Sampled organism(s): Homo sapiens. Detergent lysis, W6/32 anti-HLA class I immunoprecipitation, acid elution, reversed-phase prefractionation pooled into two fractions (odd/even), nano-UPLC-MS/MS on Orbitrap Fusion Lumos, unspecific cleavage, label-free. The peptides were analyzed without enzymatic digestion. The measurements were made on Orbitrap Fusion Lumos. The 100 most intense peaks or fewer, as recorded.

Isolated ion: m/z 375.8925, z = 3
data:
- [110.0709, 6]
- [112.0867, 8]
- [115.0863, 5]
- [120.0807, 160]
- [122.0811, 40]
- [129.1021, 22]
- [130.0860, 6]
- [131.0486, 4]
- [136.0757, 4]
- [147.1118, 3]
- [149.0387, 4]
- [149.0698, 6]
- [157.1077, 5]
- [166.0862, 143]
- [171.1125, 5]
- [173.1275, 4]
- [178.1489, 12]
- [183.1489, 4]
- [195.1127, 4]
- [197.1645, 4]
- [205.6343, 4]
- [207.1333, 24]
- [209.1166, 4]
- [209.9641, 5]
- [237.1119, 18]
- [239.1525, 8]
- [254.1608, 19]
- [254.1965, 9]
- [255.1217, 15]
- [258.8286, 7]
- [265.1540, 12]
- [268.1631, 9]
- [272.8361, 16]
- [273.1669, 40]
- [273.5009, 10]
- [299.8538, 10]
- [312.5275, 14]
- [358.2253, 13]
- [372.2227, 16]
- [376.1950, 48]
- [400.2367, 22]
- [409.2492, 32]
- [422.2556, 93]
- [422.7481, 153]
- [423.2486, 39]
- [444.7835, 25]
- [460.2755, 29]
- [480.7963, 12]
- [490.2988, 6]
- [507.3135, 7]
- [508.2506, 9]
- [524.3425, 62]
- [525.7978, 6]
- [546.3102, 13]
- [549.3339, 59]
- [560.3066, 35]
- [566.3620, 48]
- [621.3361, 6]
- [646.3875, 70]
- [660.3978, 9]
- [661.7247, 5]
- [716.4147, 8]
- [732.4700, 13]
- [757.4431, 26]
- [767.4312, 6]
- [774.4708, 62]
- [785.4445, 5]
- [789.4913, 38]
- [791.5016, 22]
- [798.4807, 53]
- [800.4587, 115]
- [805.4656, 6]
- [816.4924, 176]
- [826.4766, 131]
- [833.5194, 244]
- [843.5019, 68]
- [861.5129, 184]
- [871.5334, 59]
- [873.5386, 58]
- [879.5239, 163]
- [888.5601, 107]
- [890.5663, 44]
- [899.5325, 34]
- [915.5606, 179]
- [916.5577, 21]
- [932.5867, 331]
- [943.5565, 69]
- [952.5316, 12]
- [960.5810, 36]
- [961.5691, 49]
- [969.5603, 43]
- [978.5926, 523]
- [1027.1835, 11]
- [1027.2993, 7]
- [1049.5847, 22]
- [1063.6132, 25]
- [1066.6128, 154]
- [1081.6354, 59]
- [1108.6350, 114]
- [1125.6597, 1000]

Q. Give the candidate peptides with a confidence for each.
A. RPRRPPTVF
Confidence: very strong, 99%
Close rivals: -

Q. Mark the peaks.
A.
m/z 1125.6597: precursor
m/z 932.5867: a8
m/z 833.5194: a7
m/z 861.5129: b7
m/z 120.0807: F immonium
m/z 422.7481: b7-NH3++
m/z 166.0862: y1
m/z 422.2556: b7-H2O++
m/z 646.3875: b5-NH3
m/z 943.5565: b8-NH3
m/z 843.5019: b7-H2O
m/z 549.3339: b4-NH3
m/z 566.3620: b4
m/z 969.5603: y8
m/z 423.2486: b7-NH3++ iso1
m/z 960.5810: b8
m/z 560.3066: y5
m/z 254.1608: b2
m/z 372.2227: b6-NH3++
m/z 952.5316: y8-NH3
m/z 265.1540: y2
m/z 480.7963: b8++
m/z 112.0867: R-NH3 immonium
m/z 507.3135: internal PRRP
m/z 205.6343: b3++